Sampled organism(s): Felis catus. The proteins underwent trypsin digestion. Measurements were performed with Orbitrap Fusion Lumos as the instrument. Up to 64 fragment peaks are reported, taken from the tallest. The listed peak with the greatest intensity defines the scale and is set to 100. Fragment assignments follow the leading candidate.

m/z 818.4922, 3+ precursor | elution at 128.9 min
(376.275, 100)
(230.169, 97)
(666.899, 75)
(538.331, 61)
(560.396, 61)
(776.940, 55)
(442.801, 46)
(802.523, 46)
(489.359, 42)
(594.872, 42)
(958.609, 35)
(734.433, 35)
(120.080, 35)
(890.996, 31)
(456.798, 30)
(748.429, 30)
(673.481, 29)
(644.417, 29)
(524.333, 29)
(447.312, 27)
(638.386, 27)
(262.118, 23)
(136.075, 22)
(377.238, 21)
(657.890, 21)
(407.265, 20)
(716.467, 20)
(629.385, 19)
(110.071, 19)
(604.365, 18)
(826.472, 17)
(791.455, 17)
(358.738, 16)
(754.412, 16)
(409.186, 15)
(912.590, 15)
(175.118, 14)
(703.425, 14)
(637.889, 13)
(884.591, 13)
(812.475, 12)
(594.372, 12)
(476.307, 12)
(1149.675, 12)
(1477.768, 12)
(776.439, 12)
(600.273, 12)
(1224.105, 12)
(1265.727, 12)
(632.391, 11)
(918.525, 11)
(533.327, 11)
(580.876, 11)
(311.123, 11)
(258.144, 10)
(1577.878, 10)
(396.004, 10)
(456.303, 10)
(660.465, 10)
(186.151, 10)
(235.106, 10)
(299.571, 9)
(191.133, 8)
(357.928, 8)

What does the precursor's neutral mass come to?
2452.455 Da [(m/z − 1.00728) × 3].

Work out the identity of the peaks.
mz,ion
376.28,y1
489.36,y2
560.40,y3
673.48,y4
802.52,y5
958.61,y7
1265.73,y10
716.47,b2
358.74,b2++
407.27,b3++
912.59,b4
456.80,b4++
538.33,b5++
594.87,b6++
638.39,b7++
666.90,b8++
748.43,b9++
776.94,b10++
826.47,b11++
891.00,b12++
629.39,b7-H2O++
657.89,b8-H2O++
884.59,a4
258.14,internal-LSG
136.08,Y immonium
230.17,whole tag

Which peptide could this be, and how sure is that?
[TMT6plex]-K[TMT6plex]EPVYLSGYGVELAIK[TMT6plex]
Certainty: almost certain